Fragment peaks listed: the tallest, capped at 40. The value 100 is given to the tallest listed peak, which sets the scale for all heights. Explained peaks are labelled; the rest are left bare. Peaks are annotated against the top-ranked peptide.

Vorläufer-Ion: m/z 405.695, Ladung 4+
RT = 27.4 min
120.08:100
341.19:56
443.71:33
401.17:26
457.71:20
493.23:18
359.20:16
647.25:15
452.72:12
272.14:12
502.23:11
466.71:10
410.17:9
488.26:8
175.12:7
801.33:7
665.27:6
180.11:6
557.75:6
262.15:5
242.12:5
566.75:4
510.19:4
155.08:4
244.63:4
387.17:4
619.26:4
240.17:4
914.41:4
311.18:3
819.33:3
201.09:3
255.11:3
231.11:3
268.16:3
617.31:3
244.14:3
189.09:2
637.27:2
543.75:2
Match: unassigned

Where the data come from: Origin (species): Homo sapiens. Sample conditions: material: L-PRF conditioned medium; extract: conditioned medium, 3 kDa ultrafiltration. The sample was digested using trypsin. Which instrument and fragmentation? LTQ Orbitrap Elite and HCD.